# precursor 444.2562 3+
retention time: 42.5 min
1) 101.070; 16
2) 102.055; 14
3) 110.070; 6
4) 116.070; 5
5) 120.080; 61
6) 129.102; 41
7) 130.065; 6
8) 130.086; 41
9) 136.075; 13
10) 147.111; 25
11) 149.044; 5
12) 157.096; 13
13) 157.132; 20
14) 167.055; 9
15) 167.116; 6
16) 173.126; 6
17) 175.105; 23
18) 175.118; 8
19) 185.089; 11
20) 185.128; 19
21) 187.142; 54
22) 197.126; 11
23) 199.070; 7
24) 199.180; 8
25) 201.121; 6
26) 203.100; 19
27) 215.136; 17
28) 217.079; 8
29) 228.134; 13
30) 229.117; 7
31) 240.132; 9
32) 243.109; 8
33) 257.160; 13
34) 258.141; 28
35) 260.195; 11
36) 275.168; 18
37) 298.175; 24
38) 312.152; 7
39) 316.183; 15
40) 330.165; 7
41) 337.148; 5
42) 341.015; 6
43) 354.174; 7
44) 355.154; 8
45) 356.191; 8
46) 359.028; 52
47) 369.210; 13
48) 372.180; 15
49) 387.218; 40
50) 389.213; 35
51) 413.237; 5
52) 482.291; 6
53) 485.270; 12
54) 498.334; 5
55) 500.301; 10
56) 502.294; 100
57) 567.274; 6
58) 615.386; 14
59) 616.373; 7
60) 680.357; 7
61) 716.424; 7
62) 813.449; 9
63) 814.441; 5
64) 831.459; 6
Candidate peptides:
1) TTIAIDTILNQK [almost certain]
Modified residues: none
Formula: C58H103N15O20
Calculated monoisotopic mass: 1329.7504 Da
Error: -2.7 ppm
Intensity explained: 72%
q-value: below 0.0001
Measured neutral mass: 1329.747 Da
Identified fragments:
  147.11 y1
  275.17 y2
  389.21 y3
  502.29 y4
  615.39 y5
  716.42 y6
  831.46 y7
  203.10 b2
  316.18 b3
  387.22 b4
  500.30 b5
  129.10 y1-H2O
  130.09 y1-NH3
  257.16 y2-H2O
  258.14 y2-NH3
  372.18 y3-NH3
  485.27 y4-NH3
  813.45 y7-H2O
  814.44 y7-NH3
  185.09 b2-H2O
  298.18 b3-H2O
  369.21 b4-H2O
  482.29 b5-H2O
  175.11 a2
  157.13 internal IA-CO
  185.13 internal IA
  187.14 internal TI-CO
  197.13 internal TI-H2O
  199.07 internal DT-H2O
  201.12 internal ID-CO
  215.14 internal TI
  217.08 internal DT
  228.13 internal LN
  229.12 internal ID
  312.15 internal IDT-H2O
  330.17 internal IDT
  356.19 internal LNQ
  413.24 internal IAID
  101.07 Q immonium

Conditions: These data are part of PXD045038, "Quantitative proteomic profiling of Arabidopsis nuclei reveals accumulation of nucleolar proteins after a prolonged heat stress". Sample organism: Arabidopsis thaliana. Sample details: strain: Col-0; material: seedling nuclei; time: 15-day-old seedlings; medium: MS medium with 1% sucrose; extract: nuclear protein extract. The digest was prepared with trypsin. Instrument: Q Exactive Plus.